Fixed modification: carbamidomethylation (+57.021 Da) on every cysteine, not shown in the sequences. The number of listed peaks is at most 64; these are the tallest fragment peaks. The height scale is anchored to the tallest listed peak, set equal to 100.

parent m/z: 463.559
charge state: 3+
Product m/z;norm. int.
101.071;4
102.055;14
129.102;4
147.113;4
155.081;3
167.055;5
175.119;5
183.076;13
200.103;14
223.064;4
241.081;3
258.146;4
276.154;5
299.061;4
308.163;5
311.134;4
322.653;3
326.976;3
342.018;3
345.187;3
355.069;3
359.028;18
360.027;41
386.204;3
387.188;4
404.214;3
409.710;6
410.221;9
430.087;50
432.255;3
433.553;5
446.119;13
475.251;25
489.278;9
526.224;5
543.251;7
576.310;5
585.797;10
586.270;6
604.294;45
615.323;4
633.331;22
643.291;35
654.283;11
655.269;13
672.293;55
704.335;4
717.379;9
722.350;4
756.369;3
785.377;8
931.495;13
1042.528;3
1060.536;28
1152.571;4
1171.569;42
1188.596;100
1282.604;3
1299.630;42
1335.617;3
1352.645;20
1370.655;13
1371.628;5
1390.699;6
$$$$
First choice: QREEEIEAQEK
Posterior probability: 0.99
Taxon: Homo sapiens; Precursor neutral mass: 1387.655 Da; Order taken from the database: Q1-E4
Peak assignments: b5+ = 672.293 | y5+ = 604.294 | y4+ = 475.251 | imm(E) = 102.055 | b5-NH3+ = 655.269 | b5-H2O+ = 654.283 | y6+ = 717.379 | b6+ = 785.377 | b4+ = 543.251 | b4-NH3+ = 526.224 | y2+ = 276.154 | y2-H2O+ = 258.146 | y1-H2O+ = 129.102 | a1+ = 101.071 | y1+ = 147.113 | y3-NH3+ = 387.188 | y3+ = 404.214 | y3-H2O+ = 386.204

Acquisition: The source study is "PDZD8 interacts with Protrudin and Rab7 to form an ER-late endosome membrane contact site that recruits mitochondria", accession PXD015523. The biological material was derived from Homo sapiens. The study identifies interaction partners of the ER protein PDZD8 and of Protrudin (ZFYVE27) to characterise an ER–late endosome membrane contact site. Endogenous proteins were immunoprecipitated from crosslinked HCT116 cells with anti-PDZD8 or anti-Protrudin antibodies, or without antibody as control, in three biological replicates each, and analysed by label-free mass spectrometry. Recorded for this sample: strain: HCT116; material: cells; treatment: DSP crosslinking; extract: immunoprecipitation, on-bead tryptic digest. Digestion protease: trypsin. Acquisition instrument: Q Exactive Plus. Processing: isotope clusters collapsed and converted to charge 1; other peaks left as measured.